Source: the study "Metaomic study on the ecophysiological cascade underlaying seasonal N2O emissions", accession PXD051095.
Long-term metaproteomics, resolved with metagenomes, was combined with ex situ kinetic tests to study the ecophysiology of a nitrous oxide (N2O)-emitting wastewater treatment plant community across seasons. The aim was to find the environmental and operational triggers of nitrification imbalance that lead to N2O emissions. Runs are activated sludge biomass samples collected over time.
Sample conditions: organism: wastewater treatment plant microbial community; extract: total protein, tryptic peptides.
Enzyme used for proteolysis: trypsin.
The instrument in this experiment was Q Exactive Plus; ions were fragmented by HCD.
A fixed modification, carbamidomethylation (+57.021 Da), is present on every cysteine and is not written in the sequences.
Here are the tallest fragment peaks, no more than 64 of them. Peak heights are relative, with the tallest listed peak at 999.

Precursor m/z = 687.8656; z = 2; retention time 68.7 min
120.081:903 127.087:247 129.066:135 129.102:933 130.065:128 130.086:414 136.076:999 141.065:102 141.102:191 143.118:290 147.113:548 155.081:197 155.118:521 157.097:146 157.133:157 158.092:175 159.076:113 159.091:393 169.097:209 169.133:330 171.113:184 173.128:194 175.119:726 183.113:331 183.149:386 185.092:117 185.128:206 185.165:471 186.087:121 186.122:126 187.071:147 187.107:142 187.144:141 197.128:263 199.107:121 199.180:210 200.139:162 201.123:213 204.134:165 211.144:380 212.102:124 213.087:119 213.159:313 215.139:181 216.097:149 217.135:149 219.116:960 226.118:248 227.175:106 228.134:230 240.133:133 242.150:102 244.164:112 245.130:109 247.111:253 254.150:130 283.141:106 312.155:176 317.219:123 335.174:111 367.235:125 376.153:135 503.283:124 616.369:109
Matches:
* M[+15.9949]VEGVNLLADAVK: tentative
* M[+15.9949]VEGVNILADAVK: tentative
The I/L forms fit the peaks equally well.
Observed mass: 1373.717 Da
Ion assignments (top candidate):
  219.116 a2
  129.102 y1-H2O
  147.113 y1
  130.086 y1-NH3
  183.113 b2-CH4SO
  247.111 b2
  312.155 b3-CH4SO
  376.153 b3
  503.283 y5
  317.219 y3
  616.369 y6